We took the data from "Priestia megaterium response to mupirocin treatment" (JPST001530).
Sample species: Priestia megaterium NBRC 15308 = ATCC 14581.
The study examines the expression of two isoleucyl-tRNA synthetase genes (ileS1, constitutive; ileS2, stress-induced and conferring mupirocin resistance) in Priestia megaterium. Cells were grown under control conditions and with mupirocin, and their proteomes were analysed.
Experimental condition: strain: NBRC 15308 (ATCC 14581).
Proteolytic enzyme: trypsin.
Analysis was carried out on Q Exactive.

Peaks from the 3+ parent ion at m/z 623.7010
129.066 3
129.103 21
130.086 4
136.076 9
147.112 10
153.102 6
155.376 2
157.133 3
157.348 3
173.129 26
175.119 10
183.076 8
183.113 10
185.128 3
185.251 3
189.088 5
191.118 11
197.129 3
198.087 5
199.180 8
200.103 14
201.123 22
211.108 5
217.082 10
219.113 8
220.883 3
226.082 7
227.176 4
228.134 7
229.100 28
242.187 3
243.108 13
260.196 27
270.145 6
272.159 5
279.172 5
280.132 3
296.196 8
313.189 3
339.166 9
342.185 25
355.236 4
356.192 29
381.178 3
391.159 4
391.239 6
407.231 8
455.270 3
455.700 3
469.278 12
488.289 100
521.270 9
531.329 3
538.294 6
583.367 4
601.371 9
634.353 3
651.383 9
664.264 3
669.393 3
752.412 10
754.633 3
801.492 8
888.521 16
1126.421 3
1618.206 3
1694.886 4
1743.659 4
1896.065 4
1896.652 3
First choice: LNQLISIAQSSLLPMLK
ID confidence: 0.99
Competing matches: n/a
Chemical formula: C84H149N21O24S
Monoisotopic mass: 1868.0805 Da
Precursor error: +0.4 ppm
Explained intensity: 49%
Bond coverage: 11 of 16
Measured neutral mass: 1868.081 Da
Residues whose order the peaks leave open: L1-N2, I5-S6, I7-Q9, S11-L12
Annotated peaks:
* 129.103 = y1-H2O
* 130.086 = y1-NH3
* 147.112 = y1
* 211.108 = b2-NH3
* 228.134 = b2
* 242.187 = y2-H2O
* 260.196 = y2
* 272.159 = internal SIA
* 313.189 = internal IAQ
* 339.166 = b3-NH3
* 342.185 = internal LPM
* 355.236 = internal QLI
* 356.192 = b3
* 391.239 = y3
* 455.270 = internal LLPM
* 469.278 = b4
* 488.289 = y4
* 601.371 = y5
* 651.383 = b6-H2O
* 669.393 = b6
* 801.492 = y7
* 888.521 = y8